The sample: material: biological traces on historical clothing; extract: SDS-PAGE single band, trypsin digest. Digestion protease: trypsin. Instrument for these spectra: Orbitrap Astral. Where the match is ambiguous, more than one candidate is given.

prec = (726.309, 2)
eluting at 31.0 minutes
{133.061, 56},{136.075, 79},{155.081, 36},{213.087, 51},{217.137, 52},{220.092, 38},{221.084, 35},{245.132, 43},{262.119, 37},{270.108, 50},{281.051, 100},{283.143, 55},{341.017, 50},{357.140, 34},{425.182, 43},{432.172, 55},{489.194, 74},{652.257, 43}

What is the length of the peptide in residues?
12 residues long.

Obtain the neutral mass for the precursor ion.
1450.603 Da, the result of (m/z minus 1.00728) times 2.

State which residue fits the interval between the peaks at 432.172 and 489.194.
The gap is 57.022, which matches glycine (G), residue mass 57.021.

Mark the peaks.
133.061 → y1 +N
220.092 → y2 +S
432.172 → y4 +PD
489.194 → y5 +G
652.257 → y6 +Y
425.182 → b3 +YFN
283.143 → a2
155.081 → int GP
213.087 → int PD
262.119 → int FN
270.108 → int GPD
357.140 → int GPDS
136.075 → immonium Y

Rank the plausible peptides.
YFNFDIYGPDSN
Confidence: 99%

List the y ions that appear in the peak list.
y1, y2, y4, y5 and y6.

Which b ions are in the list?
b3.

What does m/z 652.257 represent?
m/z: 652.257 | Ion: y6 | Description: the last 6 residues (YGPDSN), charge 1+

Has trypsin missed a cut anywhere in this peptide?
No site was missed.